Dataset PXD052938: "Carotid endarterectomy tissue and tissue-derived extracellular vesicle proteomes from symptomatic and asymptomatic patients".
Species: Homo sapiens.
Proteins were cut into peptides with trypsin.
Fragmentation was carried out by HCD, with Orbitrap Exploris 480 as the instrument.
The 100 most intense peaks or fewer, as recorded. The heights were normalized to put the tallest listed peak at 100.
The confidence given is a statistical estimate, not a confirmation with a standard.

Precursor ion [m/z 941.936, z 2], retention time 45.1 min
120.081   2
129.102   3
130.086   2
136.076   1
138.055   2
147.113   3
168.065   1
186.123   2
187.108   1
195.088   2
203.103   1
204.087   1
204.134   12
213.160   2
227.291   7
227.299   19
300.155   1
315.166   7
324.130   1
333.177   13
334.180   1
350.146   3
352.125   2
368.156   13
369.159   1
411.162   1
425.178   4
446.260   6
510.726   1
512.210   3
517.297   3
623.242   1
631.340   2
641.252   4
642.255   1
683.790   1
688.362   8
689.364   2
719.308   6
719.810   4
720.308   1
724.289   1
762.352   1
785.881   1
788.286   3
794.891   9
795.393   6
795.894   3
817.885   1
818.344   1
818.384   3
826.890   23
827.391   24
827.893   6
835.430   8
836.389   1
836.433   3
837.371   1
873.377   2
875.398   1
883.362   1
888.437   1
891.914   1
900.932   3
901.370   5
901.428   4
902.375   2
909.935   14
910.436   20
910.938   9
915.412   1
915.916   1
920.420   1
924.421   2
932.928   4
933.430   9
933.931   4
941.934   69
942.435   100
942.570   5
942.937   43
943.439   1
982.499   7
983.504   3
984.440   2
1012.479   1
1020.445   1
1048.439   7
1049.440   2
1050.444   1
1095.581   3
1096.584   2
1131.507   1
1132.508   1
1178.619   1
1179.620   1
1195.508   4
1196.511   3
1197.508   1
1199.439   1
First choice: TEHGSEM(ox)LFFGNAIEGK [99%]
Monoisotopic mass: 1881.8567 Da | Share of listed intensity explained: 89% | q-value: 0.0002 | Protein: Apolipoprotein B-100 (APOB, P04114) | Residues: 2837-2853 | Species: Homo sapiens | Precursor neutral mass: 1881.857 Da
Fragment ions: [(942.435, "precursor++ iso1"), (941.934, "precursor++"), (942.937, "precursor++ iso2"), (827.391, "y15++ iso1"), (826.890, "y15++"), (910.436, "precursor-CH4SO++ iso1"), (909.935, "precursor-CH4SO++"), (368.156, "b3+"), (333.177, "y3+"), (204.134, "y2+"), (933.430, "precursor-NH3++"), (910.938, "precursor-CH4SO++ iso2"), (794.891, "y15-CH4SO++"), (835.430, "y8+"), (688.362, "y7+"), (982.499, "y9+"), (315.166, "y3-H2O+"), (1048.439, "b9+"), (795.393, "y15-CH4SO++ iso1"), (827.893, "y15++ iso2"), (446.260, "y4+"), (719.308, "b13++"), (901.370, "b8+"), (1195.508, "b10+"), (933.931, "precursor-NH3++ iso1"), (641.252, "b6+"), (932.928, "precursor-H2O++"), (719.810, "b13++ iso1"), (425.178, "b4+"), (788.286, "b7+"), (517.297, "y5+"), (983.504, "y9+ iso1"), (818.384, "y15-NH3++"), (836.433, "y8+ iso1"), (129.102, "y1-H2O+"), (795.894, "y15-CH4SO++ iso2"), (1095.581, "y10+"), (147.113, "y1+"), (512.210, "b5+"), (1196.511, "b10+ iso1"), (350.146, "b3-H2O+"), (689.364, "y7+ iso1"), (195.088, "HG internal"), (631.340, "y6+"), (1096.584, "y10+ iso1"), (1049.440, "b9+ iso1"), (902.375, "b8+ iso1"), (984.440, "b9-CH4SO+"), (120.081, "imm F"), (186.123, "y2-H2O+"), (873.377, "a8+"), (130.086, "y1-NH3+"), (724.289, "b7-CH4SO+"), (1178.619, "y11-CH4SO+"), (369.159, "b3+ iso1"), (943.439, "precursor++ iso3"), (1050.444, "b9+ iso2"), (683.790, "b12++"), (1020.445, "a9+"), (837.371, "b8-CH4SO+"), (1131.507, "b10-CH4SO+"), (623.242, "b6-H2O+"), (1179.620, "y11-CH4SO+ iso1"), (720.308, "b13++ iso2"), (1132.508, "b10-CH4SO+ iso1"), (642.255, "b6+ iso1"), (817.885, "y15-H2O++"), (300.155, "IEG internal"), (187.108, "y2-NH3+"), (324.130, "EHG internal"), (334.180, "y3+ iso1"), (1197.508, "b10+ iso2"), (883.362, "b8-H2O+"), (203.103, "a2+"), (411.162, "EHGS internal")]